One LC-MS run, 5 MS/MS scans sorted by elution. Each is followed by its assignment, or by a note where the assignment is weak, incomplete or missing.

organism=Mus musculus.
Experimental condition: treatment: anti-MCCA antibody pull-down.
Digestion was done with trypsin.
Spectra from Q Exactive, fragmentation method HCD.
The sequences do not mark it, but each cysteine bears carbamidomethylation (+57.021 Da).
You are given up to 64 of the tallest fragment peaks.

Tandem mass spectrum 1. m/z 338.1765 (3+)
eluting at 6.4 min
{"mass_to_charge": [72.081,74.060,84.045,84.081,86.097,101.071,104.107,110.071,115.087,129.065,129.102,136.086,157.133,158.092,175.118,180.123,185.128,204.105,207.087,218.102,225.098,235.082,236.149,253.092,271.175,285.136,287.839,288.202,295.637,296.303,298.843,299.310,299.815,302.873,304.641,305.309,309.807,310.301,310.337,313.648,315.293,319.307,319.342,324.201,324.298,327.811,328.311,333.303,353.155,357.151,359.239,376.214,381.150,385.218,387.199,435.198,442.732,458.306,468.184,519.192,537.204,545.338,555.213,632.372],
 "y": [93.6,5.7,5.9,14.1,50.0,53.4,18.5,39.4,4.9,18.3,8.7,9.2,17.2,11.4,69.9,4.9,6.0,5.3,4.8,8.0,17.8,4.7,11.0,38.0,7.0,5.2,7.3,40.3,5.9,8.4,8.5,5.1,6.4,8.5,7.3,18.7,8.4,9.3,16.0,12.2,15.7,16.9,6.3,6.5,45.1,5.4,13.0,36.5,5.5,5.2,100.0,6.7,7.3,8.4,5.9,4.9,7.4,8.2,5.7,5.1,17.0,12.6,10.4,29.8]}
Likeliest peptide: GADHSSVAIR [99%]
Calculated mass: 1011.5098 Da | Cleavages seen: 8 of 9 | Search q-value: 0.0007 | Order not shown by the fragments: G1-A2
Interpreted peaks: 72.081: imm V, 86.097: imm L/I, 101.071: a2, 110.071: imm H, 129.065: b2, 157.133: internal AI-CO, 158.092: y1-NH3, 175.118: y1, 180.123: y3^2, 185.128: internal AI, 207.087: internal HS-H2O, 225.098: internal HS, 253.092: internal DH, 271.175: y2-NH3, 288.202: y2, 353.155: a4, 359.239: y3, 376.214: y7-H2O^2, 381.150: b4, 385.218: y7^2, 442.732: y8^2, 458.306: y4, 468.184: b5, 537.204: b6-H2O, 545.338: y5, 555.213: b6, 632.372: y6

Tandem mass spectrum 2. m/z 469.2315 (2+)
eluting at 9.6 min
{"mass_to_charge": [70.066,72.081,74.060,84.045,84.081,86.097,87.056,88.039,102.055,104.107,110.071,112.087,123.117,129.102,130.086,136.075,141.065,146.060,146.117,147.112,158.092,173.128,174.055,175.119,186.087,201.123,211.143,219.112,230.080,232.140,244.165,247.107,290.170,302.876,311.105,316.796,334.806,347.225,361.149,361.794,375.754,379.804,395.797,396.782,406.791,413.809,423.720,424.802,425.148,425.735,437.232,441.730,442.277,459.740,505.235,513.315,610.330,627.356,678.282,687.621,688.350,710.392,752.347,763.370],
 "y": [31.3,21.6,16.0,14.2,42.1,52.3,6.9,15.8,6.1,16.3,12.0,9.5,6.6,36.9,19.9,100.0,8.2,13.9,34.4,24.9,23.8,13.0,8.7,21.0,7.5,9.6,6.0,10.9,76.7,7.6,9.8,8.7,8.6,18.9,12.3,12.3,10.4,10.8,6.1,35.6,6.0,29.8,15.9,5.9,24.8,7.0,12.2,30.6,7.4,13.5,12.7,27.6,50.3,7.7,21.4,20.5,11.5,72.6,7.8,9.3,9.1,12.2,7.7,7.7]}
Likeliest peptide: YM[Oxidation]NAPLGR [99%]
Calculated mass: 936.4487 Da | Cleavages seen: 5 of 7 | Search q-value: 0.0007 | Order not shown by the fragments: Y1-M2, P5-L6
Interpreted peaks: 70.066: imm P, 86.097: imm L/I, 87.056: imm N, 112.087: imm R-NH3, 136.075: imm Y, 158.092: y1-NH3, 175.119: y1, 232.140: y2, 247.107: b2-CH4SO, 311.105: b2, 361.149: b3-CH4SO, 425.148: b3, 437.232: precursor-CH4SO^2, 442.277: y4, 513.315: y5, 610.330: y6-NH3, 627.356: y6, 710.392: y7-CH4SO

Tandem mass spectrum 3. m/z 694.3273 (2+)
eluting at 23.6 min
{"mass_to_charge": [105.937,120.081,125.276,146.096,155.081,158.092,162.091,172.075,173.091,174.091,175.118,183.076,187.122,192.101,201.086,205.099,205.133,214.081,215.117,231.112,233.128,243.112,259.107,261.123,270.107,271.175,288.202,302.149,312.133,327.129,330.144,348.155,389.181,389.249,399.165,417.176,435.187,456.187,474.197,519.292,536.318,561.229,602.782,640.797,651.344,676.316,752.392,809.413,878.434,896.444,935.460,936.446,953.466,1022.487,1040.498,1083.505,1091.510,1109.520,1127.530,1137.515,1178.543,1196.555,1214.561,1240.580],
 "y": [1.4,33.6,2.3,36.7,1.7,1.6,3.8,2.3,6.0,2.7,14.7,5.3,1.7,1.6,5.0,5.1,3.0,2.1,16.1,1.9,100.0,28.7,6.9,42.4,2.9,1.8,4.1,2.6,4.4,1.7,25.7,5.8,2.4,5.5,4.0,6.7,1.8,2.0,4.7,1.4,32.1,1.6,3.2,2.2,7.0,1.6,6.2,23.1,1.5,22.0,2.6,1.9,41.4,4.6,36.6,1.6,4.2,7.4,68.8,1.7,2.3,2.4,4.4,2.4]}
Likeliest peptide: M[Oxidation]LSSVCVWSFR [55%]
Interpreted peaks: 120.081: imm F, 158.092: y1-NH3, 175.118: y1, 233.128: a2, 243.112: b2-H2O, 261.123: b2, 330.144: b3-H2O, 348.155: b3, 417.176: b4-H2O, 435.187: b4, 935.460: y7-H2O, 936.446: y7-NH3, 953.466: y7, 1022.487: y8-H2O, 1040.498: y8, 1109.520: y9-H2O, 1127.530: y9

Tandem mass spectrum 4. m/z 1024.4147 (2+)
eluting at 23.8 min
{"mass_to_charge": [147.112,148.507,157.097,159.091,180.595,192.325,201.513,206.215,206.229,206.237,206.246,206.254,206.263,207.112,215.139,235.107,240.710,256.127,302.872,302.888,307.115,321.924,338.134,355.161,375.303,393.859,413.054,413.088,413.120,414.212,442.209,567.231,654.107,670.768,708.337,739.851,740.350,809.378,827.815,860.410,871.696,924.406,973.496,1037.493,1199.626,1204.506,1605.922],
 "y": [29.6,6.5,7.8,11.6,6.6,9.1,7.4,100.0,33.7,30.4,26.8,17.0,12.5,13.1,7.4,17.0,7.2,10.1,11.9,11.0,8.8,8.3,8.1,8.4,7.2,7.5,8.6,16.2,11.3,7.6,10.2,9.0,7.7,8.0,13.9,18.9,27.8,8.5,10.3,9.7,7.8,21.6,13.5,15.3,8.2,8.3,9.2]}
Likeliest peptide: no confident match

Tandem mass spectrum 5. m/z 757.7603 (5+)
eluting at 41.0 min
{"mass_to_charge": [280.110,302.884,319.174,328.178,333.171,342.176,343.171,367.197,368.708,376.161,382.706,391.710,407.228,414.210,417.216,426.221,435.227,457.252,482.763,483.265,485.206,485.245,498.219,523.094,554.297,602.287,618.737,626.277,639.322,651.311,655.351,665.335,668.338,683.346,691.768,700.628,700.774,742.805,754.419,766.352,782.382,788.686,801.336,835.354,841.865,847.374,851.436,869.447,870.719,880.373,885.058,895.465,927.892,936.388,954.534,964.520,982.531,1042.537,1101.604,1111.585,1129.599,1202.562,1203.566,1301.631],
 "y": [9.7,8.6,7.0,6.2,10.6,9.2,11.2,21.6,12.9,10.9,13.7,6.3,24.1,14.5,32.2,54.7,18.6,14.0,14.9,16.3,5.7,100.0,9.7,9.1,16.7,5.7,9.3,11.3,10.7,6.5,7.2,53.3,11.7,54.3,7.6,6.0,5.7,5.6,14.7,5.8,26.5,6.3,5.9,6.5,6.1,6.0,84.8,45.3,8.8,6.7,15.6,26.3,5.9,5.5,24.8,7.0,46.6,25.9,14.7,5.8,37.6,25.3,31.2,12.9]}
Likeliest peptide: no reliable match